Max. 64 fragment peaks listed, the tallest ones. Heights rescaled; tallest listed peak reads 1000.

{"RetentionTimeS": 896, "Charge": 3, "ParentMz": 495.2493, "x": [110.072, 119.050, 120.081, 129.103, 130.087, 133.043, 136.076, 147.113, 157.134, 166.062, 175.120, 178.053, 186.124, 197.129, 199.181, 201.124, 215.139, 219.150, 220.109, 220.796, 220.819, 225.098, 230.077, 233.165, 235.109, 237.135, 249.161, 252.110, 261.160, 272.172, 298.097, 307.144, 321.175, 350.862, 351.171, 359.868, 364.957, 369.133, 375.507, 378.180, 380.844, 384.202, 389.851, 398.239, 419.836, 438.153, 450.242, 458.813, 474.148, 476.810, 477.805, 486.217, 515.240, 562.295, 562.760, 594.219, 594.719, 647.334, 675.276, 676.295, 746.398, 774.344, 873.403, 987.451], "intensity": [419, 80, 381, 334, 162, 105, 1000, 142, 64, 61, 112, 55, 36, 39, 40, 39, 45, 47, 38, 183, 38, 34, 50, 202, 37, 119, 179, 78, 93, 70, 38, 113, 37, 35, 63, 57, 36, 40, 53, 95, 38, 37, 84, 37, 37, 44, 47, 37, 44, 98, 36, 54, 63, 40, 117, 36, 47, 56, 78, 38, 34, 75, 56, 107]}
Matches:
- LFVHNVVC(+57.02)HAC(+57.02)K [99%]
Mods: carbamidomethylation on C8 and carbamidomethylation on C11
Molecular formula: C65H102N20O16S2
Calculated mass: 1482.7224 Da
Error: +2.5 ppm
Matched intensity: 43%
Protein's organism: Saccharomyces cerevisiae
Residues the ladder does not order: L1-F2
Fragment annotation:
147.113 → y1
307.144 → y2
378.180 → y3
515.240 → y4
675.276 → y5
774.344 → y6
873.403 → y7
987.451 → y8
562.760 → y9²⁺
375.507 → y9³⁺
261.160 → b2
129.103 → y1-H2O
130.087 → y1-NH3
233.165 → a2
369.133 → int C(+57.02)HA
384.202 → int FVH
110.072 → immonium H
120.081 → immonium F
133.043 → immonium C(cam)

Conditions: Species sampled: Saccharomyces cerevisiae. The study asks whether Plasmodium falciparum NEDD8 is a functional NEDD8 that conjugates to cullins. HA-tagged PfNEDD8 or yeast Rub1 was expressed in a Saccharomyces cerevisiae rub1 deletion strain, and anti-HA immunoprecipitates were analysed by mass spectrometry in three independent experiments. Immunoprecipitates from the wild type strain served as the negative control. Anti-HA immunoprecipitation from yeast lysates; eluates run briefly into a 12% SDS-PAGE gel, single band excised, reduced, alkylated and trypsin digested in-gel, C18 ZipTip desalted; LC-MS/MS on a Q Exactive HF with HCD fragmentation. Recorded for this sample: strain: BY4741; material: anti-HA immunoprecipitate of cell lysate; genotype: rub1 deletion expressing HA-tagged P. falciparum NEDD8; treatment: anti-HA immunoprecipitation; medium: YPD; extract: in-gel tryptic digest. Protease used: trypsin. Spectra were recorded on Q Exactive HF using HCD fragmentation.